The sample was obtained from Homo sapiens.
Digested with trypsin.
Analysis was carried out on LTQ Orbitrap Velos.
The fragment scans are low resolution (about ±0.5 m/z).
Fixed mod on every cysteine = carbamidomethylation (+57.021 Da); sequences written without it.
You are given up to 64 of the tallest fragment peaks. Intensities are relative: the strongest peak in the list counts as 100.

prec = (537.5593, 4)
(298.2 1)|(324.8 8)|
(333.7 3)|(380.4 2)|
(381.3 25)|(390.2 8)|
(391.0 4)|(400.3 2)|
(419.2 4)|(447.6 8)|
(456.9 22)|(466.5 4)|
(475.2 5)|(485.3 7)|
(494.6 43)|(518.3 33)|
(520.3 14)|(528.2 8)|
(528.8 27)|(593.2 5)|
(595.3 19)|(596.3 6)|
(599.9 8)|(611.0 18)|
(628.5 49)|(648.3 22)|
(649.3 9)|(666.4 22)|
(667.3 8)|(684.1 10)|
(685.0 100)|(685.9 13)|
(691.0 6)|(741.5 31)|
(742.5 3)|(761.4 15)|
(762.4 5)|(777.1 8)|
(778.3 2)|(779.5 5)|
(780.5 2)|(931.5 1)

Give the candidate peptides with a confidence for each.
IR(+6)EDFK(+4)NWVGILATNTQK(+4) [99%]

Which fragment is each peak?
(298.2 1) [none]|(324.8 8) [none]|
(333.7 3) [y6++]|(380.4 2) [none]|
(381.3 25) [none]|(390.2 8) [y7++]|
(391.0 4) [none]|(400.3 2) [none]|
(419.2 4) [none]|(447.6 8) [none]|
(456.9 22) [none]|(466.5 4) [none]|
(475.2 5) [y9++]|(485.3 7) [none]|
(494.6 43) [y13+++ or b12+++]|(518.3 33) [b13+++]|
(520.3 14) [b4]|(528.2 8) [none]|
(528.8 27) [none]|(593.2 5) [none]|
(595.3 19) [y5]|(596.3 6) [y5 M+1]|
(599.9 8) [b9++]|(611.0 18) [none]|
(628.5 49) [b10++]|(648.3 22) [y6-H2O]|
(649.3 9) [none]|(666.4 22) [y6]|
(667.3 8) [none]|(684.1 10) [none]|
(685.0 100) [b11++]|(685.9 13) [none]|
(691.0 6) [none]|(741.5 31) [b12++]|
(742.5 3) [none]|(761.4 15) [y7-H2O]|
(762.4 5) [none]|(777.1 8) [b13++]|
(778.3 2) [none]|(779.5 5) [y7]|
(780.5 2) [y7 M+1]|(931.5 1) [none]

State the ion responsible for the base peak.
m/z: 685.0 | Ion: b11++ | Description: the first 11 residues (IREDFKNWVGI), charge 2+

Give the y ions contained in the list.
y5, y6, y7 and y9.

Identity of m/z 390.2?
Ion y7++ is the peak at m/z 390.2: the last 7 residues (LATNTQK), charge 2+.